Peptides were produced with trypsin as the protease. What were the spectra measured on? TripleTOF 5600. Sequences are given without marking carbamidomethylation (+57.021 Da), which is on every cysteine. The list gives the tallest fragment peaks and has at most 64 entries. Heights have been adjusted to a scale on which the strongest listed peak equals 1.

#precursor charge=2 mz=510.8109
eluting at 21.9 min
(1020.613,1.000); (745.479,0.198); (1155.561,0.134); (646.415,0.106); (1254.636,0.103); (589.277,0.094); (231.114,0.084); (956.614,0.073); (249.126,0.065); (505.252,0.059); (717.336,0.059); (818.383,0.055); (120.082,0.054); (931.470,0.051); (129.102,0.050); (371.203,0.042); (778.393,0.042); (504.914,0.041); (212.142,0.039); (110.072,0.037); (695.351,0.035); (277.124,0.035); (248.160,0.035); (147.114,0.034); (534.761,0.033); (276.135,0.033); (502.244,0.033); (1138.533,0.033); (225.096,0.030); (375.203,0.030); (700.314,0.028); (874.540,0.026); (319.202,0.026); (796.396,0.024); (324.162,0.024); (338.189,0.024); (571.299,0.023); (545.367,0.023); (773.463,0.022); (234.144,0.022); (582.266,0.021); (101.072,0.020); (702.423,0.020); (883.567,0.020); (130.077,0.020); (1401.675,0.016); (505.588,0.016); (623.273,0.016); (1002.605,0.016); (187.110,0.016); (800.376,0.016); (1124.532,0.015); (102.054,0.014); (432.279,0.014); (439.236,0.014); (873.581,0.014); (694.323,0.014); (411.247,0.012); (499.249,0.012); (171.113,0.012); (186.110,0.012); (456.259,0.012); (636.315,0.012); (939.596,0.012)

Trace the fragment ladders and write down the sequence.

Precursor m/z 510.8109 at 2+ works out to 1019.607 Da neutral mass.

y series, read from the C-terminus, starting from water plus a proton (19.018):
y1 147.114: +128.096 = K
y2 248.160: +101.046 = T
y3 319.202: +71.042 = A
y4 432.279: +113.077 = L/I
y5 545.367: +113.088 = L/I
y6 646.415: +101.048 = T
y7 745.479: +99.064 = V
y8 873.581: +128.102 = K
From: last y ion; to: whole peptide (MH+); difference: 147.03 = M(+15.99)

b ions: N-terminus first, starting mass one proton (1.007):
b2 276.135: +275.128 = a gap that fits F + Q, or K + M(+15.99) (order open)
b3 375.203: +99.068 = V
b(n) 702.423: +327.220 = a gap (residues unknown)
b(n) 773.463: +71.040 = A
Final b -> MH+ less water: 229.14 = a gap that fits K + T (order open)

The peptide M(ox)KVTLLATK is the match, with a theoretical mass of 1019.605 Da. The mass differences alone cannot distinguish L from I.

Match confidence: 0.99
Fragment annotation: 129.102 y(1)-H2O+, 147.114 y(1)+, 248.160 y(2)+, 276.135 b(2)+, 319.202 y(3)+, 375.203 b(3)+, 432.279 y(4)+, 545.367 y(5)+, 646.415 y(6)+, 702.423 b(6)+, 745.479 y(7)+, 773.463 b(7)+, 873.581 y(8)+, 1020.613 precursor+